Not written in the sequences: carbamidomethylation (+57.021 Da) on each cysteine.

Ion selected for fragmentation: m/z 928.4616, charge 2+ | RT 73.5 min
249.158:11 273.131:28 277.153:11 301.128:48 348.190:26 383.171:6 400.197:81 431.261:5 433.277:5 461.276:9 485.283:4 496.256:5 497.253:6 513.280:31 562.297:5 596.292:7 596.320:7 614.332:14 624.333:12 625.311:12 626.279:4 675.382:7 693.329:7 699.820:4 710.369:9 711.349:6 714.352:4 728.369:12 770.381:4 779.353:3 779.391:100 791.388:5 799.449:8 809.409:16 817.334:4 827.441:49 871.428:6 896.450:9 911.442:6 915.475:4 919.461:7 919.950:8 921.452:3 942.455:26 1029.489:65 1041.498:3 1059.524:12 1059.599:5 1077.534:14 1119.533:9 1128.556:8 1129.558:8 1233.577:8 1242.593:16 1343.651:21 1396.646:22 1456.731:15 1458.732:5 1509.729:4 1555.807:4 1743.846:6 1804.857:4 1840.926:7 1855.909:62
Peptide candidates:
#1 NWVLTNVSYPGSDYIK (0.99)
Formula: C86H126N20O26; Theoretical neutral mass: 1854.9152 Da; Precursor error: -3.5 ppm; Matched intensity: 76%; Bonds covered: 9 of 15; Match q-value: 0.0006; Organism: Flavobacterium johnsoniae; Observed mass: 1854.909 Da; Residues the ladder does not order: N1-W2, P10-G11, S12-K16
Marked peaks: {"y7": 779.391, "b3": 400.197, "y9": 1029.489, "parent": 1855.909, "b7": 827.441, "b2": 301.128, "b4": 513.280, "a2": 273.131, "y8": 942.455, "y12": 1343.651, "y11": 1242.593, "y13": 1456.731, "b9": 1077.534, "b5": 614.332, "b9-H2O": 1059.524, "b6": 728.369, "y5": 625.311, "int. YI-CO": 249.158, "int. YI": 277.153, "b8-H2O": 896.450, "b6-H2O": 710.369, "a7": 799.449, "y10 isotope": 1129.558, "parent-NH3²⁺": 919.950, "y10": 1128.556, "b5-H2O": 596.320, "parent-H2O²⁺": 919.461, "b3-NH3": 383.171, "b6-NH3": 711.349, "b4-NH3": 496.256, "a4": 485.283, "y14": 1555.807}

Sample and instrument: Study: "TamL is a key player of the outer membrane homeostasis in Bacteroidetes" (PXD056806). The sample originates from Flavobacterium johnsoniae. Experimental condition: medium: CYE medium. Cleavage enzyme: trypsin. Measured on timsTOF Pro.